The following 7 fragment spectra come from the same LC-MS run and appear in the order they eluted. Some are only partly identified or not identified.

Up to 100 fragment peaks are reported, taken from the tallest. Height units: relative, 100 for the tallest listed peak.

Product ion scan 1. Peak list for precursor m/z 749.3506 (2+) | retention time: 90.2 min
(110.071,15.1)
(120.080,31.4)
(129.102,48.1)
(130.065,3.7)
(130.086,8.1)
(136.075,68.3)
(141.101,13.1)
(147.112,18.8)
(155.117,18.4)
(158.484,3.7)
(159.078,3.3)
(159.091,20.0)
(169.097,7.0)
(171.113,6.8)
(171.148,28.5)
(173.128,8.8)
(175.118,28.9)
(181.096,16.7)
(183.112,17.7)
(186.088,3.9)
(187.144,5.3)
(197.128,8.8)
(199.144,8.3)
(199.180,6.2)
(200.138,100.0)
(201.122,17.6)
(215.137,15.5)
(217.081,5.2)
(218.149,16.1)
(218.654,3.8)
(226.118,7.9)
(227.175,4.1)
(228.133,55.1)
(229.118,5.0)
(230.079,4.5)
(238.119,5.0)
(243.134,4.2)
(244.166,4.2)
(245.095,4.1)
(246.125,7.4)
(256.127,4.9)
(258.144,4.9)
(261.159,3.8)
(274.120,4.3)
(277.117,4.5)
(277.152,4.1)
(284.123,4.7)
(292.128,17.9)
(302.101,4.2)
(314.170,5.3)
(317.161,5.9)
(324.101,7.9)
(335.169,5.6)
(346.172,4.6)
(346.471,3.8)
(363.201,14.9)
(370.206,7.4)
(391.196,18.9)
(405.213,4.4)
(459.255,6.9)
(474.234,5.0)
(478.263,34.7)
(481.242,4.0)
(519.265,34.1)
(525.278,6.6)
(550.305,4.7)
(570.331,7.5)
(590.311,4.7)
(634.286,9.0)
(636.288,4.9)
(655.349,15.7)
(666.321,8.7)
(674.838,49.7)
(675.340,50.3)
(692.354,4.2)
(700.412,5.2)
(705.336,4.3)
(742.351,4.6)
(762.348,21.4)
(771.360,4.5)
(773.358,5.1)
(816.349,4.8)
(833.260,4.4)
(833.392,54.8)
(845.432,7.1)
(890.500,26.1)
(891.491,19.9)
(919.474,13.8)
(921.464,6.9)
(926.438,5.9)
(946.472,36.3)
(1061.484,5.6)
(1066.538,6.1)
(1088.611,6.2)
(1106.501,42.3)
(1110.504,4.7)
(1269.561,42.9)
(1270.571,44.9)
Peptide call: NIYC[+57.0215]IAQDTGWR via the M+1 peak 99%
Mods: carbamidomethylation on C4
Bond coverage: 8 of 11
Order taken from the database: N1-I2, T9-W11
Ions assigned:
200.138  a2
136.075  Y immonium
228.133  b2
833.392  y7
1270.571  y10 isotope
1269.561  y10
1106.501  y9
946.472  y8
519.265  y4
175.118  y1
762.348  y6
159.091  W immonium
391.196  b3
363.201  a3
634.286  y5

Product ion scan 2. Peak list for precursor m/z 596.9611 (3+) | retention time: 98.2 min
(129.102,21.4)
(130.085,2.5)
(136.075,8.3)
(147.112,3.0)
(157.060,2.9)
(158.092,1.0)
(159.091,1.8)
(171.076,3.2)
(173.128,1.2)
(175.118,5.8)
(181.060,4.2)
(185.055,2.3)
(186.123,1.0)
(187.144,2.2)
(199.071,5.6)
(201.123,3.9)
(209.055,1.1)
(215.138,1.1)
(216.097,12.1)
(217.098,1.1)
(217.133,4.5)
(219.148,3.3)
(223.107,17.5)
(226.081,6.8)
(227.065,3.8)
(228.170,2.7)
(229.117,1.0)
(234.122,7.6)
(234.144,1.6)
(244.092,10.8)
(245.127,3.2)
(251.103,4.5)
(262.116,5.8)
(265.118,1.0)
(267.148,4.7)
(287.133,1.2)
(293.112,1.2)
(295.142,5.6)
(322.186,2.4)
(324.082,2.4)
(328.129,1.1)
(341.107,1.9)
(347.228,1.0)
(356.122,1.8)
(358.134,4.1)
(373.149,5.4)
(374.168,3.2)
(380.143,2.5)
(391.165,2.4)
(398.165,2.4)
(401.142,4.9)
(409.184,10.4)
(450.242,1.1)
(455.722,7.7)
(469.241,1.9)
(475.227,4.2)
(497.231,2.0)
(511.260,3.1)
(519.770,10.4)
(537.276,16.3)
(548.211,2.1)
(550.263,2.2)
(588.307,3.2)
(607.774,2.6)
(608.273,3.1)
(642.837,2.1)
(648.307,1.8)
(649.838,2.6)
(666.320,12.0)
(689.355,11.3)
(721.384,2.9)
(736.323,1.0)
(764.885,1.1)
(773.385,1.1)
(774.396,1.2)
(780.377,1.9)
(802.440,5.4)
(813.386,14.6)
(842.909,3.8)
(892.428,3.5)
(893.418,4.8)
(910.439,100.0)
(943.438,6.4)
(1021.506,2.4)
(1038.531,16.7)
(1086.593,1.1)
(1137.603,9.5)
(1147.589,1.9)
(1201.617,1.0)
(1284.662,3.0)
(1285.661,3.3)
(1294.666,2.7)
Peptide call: no confident match

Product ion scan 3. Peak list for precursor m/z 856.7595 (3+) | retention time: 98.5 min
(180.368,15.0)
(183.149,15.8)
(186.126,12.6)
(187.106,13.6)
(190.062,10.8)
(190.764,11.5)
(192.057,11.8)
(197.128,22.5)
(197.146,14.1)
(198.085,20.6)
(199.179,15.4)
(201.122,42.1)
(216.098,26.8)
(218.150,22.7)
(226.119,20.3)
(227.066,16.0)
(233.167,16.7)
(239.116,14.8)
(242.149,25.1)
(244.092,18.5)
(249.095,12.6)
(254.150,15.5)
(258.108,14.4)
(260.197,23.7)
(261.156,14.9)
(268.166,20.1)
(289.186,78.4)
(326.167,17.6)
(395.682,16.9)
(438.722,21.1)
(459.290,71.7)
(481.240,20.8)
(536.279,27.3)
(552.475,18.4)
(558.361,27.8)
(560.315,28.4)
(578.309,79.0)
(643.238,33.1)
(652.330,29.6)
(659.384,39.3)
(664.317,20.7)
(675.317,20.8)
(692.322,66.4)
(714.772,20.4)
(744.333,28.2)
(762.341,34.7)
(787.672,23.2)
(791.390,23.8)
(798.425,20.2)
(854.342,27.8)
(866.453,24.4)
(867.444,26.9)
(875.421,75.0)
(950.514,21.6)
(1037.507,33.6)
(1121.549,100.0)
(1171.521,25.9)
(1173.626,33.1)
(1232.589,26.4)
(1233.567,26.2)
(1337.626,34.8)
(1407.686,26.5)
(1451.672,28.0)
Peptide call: TVGSAM[+15.9949]AQLLTAASQ[+0.9840]GNDNYVGIAAK 45% or TVGSAM[+15.9949]AQLLTAASQGNDNYVGIAAK via the M+1 peak 30% or TVGSAM[+15.9949]AQLLTAASQGN[+0.9840]DNYVGIAAK 5% or TVGSAM[+15.9949]AQLLTAASQGNDN[+0.9840]YVGIAAK 5%
Deamidation and a 13C precursor both add about 1 Da.
Ions assigned (top candidate):
1121.549  y11
289.186  y3
875.421  b9
459.290  y5
201.122  b2
1337.626  y13
762.341  b8
744.333  b8-H2O
558.361  y6
216.098  int GSA
1232.589  y12-H2O
1233.567  y12-NH3
242.149  int GIA
218.150  y2
198.085  int GSA-H2O

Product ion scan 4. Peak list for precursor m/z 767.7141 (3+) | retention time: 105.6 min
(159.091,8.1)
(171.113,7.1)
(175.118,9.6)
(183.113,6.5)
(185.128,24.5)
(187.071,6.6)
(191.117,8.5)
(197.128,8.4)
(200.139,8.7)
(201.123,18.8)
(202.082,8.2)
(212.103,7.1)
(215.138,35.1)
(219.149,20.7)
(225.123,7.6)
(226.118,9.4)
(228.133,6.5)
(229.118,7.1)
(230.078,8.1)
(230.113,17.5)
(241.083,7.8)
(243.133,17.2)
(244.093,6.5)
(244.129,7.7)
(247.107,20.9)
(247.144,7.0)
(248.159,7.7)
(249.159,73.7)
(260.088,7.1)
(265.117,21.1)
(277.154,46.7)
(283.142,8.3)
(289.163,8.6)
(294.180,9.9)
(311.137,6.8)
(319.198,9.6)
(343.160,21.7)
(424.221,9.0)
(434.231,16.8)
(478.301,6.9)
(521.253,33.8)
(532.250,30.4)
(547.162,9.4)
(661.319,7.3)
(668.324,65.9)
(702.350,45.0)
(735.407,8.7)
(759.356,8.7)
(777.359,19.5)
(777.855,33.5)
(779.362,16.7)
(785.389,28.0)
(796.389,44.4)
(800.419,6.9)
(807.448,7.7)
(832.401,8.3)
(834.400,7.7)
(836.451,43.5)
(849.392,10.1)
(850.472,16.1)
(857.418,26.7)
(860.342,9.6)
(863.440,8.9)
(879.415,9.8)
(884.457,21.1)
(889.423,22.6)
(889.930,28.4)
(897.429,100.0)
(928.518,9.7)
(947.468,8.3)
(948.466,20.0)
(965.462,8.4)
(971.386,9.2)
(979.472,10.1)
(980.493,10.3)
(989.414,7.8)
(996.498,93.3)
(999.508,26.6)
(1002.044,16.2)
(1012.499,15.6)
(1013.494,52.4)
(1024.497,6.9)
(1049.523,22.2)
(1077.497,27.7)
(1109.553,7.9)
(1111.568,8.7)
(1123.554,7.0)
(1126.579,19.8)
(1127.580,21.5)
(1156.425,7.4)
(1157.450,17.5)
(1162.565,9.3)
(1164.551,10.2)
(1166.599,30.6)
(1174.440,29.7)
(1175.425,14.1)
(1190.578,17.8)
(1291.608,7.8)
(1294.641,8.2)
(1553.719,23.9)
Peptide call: LYFVDAGTDKIEVM[+15.9949]GLGGENR via the M+1 peak 99%
Mods: oxidation on M14
Bond coverage: 12 of 20
Order taken from the database: L1-Y2, D5-A6, G7-K10, G15-L16, G17-E19
Ions assigned:
249.159  a2
668.324  b12-NH3++
1013.494  y10-CH4SO
277.154  b2
702.350  y7
796.389  y15++
532.250  y5
889.930  y17++ isotope
785.389  y8-CH4SO
1077.497  y10
857.418  y17-CH4SO++
889.423  y17++
343.160  y7-NH3++
1127.580  y11-CH4SO isotope
884.457  y9-CH4SO
948.466  y9
1126.579  y11-CH4SO
1190.578  y11
230.113  int AGT
1012.499  y19++
980.493  y19-CH4SO++
849.392  y8
175.118  y1
424.221  b3
759.356  y14-NH3++
289.163  y2
212.103  int AGT-H2O
228.133  int GLG
244.093  int DAG

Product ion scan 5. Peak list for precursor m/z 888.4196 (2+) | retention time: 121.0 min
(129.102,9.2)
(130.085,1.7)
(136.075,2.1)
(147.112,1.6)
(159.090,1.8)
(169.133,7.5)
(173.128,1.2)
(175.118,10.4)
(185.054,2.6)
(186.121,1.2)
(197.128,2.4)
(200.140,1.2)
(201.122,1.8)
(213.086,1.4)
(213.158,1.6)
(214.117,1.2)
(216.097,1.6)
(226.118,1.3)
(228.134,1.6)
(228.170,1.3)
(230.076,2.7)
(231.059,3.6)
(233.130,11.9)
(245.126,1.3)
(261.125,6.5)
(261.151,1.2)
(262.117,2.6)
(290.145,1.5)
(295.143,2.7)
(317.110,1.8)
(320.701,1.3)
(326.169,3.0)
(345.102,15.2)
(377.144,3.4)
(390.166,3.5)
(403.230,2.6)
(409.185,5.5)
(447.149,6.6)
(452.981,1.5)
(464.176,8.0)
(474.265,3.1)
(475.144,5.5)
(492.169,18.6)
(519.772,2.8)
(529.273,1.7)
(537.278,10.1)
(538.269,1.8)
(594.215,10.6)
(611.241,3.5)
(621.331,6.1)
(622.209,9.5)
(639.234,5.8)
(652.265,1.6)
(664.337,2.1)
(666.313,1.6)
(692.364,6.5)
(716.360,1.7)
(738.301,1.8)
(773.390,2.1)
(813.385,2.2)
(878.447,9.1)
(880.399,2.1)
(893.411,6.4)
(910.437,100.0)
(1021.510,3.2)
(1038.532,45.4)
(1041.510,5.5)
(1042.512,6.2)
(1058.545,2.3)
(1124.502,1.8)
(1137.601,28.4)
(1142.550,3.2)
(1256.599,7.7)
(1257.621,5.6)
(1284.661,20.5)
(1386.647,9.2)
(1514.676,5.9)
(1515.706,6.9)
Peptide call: N[+0.9840]DNFFVKPFESQFR 95%
Mods: deamidation on N1
Bond coverage: 10 of 13
Order taken from the database: N1-D2, S11-F13
Ions assigned:
910.437  y7
1038.532  y8
1137.601  y9
1284.661  y10
492.169  b4
345.102  b3
175.118  y1
537.278  y4
622.209  b5-NH3
464.176  a4
893.411  y7-NH3
639.234  b5
409.185  int NFF
475.144  b4-NH3
231.059  b2
611.241  a5
377.144  int DNF
1021.510  y8-NH3
519.772  y8++
295.143  int FF
230.076  int DN
262.117  int NF
813.385  y6
773.390  y12++
317.110  a3
738.301  b6
716.360  y11++
216.097  int SQ
666.313  y5
245.126  int PF
228.170  int VK

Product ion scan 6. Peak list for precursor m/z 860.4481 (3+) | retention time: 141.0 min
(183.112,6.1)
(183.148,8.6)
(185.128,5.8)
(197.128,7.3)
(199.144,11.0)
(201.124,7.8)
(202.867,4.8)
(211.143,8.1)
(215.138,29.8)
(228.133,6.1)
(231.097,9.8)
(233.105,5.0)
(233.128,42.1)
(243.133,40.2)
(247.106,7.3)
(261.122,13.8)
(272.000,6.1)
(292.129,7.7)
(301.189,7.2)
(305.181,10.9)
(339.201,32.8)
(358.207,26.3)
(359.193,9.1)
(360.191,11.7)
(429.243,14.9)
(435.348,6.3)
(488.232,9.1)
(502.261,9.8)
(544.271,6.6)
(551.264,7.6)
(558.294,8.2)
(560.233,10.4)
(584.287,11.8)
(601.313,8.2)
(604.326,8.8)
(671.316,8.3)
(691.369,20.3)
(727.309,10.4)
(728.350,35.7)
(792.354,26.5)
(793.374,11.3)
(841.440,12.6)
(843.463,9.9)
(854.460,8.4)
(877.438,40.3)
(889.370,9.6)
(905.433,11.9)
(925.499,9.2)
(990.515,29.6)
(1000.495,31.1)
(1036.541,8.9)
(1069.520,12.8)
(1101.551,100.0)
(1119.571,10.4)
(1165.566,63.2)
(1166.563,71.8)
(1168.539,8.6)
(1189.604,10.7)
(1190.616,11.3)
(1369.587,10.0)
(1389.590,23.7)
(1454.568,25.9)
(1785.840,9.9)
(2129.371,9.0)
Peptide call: IELSSALQTEINLPYLTM[+15.9949]DAGGPK via the M+2 peak 85%
Mods: oxidation on M18
Bond coverage: 9 of 23
Order taken from the database: I1-E2, L3-A6, L7-L13, P14-Y15, T17-M18, G22-K24
Ions assigned:
1101.551  y11-CH4SO
1166.563  y11 isotope
1165.566  y11
243.133  b2
728.350  y8-CH4SO
215.138  a2
792.354  y8
358.207  y4
429.243  y5
841.440  y9-CH4SO
905.433  y9
925.499  b9-H2O
359.193  int LSSA
601.313  b6
301.189  y3
544.271  y6

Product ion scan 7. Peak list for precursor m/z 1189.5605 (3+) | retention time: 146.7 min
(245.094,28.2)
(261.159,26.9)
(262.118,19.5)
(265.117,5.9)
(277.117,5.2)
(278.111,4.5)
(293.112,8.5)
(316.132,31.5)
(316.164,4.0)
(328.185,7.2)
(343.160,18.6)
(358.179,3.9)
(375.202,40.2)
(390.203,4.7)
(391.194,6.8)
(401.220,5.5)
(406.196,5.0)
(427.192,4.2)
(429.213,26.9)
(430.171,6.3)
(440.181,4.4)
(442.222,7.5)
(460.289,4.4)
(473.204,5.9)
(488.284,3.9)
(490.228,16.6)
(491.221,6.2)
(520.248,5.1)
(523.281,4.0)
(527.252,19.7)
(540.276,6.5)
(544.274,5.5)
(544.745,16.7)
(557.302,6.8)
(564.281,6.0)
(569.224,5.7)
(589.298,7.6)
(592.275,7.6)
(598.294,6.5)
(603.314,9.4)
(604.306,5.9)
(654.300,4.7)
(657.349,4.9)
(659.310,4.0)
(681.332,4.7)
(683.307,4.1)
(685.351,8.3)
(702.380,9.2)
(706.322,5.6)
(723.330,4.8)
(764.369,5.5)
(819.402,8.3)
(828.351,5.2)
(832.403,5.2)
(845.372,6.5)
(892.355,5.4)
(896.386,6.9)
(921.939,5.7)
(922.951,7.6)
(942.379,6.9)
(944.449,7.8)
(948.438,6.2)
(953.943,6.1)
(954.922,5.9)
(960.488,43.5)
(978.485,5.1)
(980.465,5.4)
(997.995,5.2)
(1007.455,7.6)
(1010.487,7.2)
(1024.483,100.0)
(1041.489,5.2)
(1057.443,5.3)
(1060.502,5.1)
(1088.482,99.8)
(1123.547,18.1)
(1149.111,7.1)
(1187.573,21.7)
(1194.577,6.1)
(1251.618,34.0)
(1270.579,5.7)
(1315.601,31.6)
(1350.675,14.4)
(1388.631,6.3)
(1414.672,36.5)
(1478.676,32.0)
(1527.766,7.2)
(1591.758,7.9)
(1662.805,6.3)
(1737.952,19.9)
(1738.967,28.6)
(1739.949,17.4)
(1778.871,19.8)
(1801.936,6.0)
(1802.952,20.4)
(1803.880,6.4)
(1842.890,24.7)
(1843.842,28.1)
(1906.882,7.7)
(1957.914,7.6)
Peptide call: LFNLDVFEYELYNPM[+15.9949]ALYGAVPVMM[+31.9898]AHNEK 45% or LFNLDVFEYELYNPM[+15.9949]ALYGAVPVM[+31.9898]MAHNEK 45%
The site of the modification is ambiguous.
Ions assigned (top candidate):
1088.482  y9
960.488  b8-H2O
375.202  b3
1478.676  y13
1315.601  y12
316.132  int PM[+15.9949]A
429.213  int PM[+15.9949]AL
261.159  b2
1842.890  y17-CH4SO
527.252  y4
343.160  int NLD
1123.547  b9-H2O
544.745  y9++
490.228  int FNLD
603.314  b5
702.380  b6
685.351  b6-NH3
1591.758  y14
1906.882  y17
592.275  int PM[+15.9949]ALY
1957.914  b16-H2O
328.185  int LDV
391.194  int LYN
598.294  y5
1662.805  y15
953.943  y17++
1270.579  b10
569.224  int FEYE
921.939  y17-CH4SO++
892.355  y7
978.485  b8
406.196  int YEL
390.203  y3
440.181  int FEY
460.289  a4
488.284  b4
358.179  b3-NH3

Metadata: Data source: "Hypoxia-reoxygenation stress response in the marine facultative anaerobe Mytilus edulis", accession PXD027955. The biological material was derived from Mytilus edulis. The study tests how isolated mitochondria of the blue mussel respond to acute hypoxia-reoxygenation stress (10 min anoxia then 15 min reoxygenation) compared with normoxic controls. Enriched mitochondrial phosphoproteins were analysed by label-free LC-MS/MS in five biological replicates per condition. The proteins underwent trypsin digestion. The spectra were recorded on Q Exactive.